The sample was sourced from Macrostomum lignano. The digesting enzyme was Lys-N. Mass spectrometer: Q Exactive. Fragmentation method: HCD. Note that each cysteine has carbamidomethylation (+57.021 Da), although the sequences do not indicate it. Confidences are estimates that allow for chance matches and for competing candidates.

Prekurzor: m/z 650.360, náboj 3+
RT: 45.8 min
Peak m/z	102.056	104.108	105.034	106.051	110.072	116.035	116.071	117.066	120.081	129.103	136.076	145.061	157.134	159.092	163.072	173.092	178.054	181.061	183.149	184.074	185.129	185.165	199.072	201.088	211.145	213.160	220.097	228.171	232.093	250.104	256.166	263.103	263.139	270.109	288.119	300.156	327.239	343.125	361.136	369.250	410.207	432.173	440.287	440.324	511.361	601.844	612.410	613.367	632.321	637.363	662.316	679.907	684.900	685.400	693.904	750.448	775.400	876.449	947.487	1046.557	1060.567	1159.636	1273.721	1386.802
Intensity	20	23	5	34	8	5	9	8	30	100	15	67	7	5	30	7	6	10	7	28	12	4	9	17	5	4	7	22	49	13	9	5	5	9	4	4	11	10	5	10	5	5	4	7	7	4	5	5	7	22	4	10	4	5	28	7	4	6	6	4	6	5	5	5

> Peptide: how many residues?
It contains 19 residues.

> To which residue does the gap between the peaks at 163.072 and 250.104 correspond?
Measured gap 87.032 versus residue mass 87.032: a match to serine (S).

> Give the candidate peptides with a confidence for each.
VKVLATKAEFDALLAESGS 0.99

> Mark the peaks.
145.061: y2-H2O
232.093: y3-H2O
106.051: y1
163.072: y2
120.081: F immonium
693.904: b13++
637.363: b12++
228.171: b2
102.056: E immonium
201.088: int. AE
250.104: y3
185.129: int. LA
327.239: b3
369.250: int. ALLA
270.109: int. AES-H2O
511.361: b5
173.092: int. AT
440.324: b4
750.448: b14++
157.134: int. LA-CO
612.410: b6
361.136: y4-H2O
1273.721: b12
211.145: b2-NH3
1386.802: b13
432.173: y5-H2O
685.400: b13-H2O++ isotope
263.103: int. FD
601.844: b11++
684.900: b13-H2O++
288.119: int. AES
213.160: int. VL
185.165: int. VL-CO
300.156: int. DAL

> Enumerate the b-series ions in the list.
b2, b3, b4, b5, b6, b11, b12, b13 and b14.

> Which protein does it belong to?
Thioredoxin (BOX15_Mlig015572g1, A0A267H3K2), residues 2 to 20.

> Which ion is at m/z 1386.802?
That peak, m/z 1386.802, is b13: the first 13 residues (VKVLATKAEFDAL), charge 1+.

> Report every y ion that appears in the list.
y1, y2 and y3.